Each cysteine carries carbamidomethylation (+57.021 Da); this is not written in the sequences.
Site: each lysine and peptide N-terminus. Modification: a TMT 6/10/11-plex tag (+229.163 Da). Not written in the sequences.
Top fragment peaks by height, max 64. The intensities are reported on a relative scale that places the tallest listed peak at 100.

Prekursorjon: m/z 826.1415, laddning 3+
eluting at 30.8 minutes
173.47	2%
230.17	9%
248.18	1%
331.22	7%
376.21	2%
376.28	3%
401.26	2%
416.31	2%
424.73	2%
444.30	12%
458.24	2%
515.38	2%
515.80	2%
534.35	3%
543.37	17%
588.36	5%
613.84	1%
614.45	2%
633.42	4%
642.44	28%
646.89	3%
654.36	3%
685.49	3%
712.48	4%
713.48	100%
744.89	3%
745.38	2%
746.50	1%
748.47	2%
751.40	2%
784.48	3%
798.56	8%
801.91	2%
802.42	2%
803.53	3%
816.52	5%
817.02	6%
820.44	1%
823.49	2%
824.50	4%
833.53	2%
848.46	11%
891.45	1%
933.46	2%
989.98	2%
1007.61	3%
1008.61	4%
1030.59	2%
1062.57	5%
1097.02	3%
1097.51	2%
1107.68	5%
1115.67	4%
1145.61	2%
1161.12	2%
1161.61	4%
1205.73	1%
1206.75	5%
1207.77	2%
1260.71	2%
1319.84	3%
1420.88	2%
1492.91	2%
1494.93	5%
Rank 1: TGSIPVYDVVTPGQSIVSAK - 90%
Precursor mass error: +1.5 ppm | Measured neutral mass: 2475.403 Da | Cleavage: one end was not made by the enzyme
Matched peaks: y1 +K 376.28 | y3 +SA 534.35 | y4 +V 633.42 | y5 +I 746.50 | y6 +S 833.53 | y9 +PGQ 1115.67 | b1 +T 331.22 | b4 +GSI 588.36 | b6 +PV 784.48 | b8 +YD 1062.57 | b10 +VV 1260.71 | intact tag 230.17

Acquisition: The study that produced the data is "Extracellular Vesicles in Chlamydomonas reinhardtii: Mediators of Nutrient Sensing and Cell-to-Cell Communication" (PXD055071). Taxon: Chlamydomonas reinhardtii. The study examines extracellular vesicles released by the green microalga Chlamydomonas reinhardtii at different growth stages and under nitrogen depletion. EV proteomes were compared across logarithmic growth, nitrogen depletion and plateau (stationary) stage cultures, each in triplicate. Sample details: material: extracellular vesicles from culture medium. For digestion, trypsin was used. Recorded with HCD fragmentation (instrument: Orbitrap Fusion).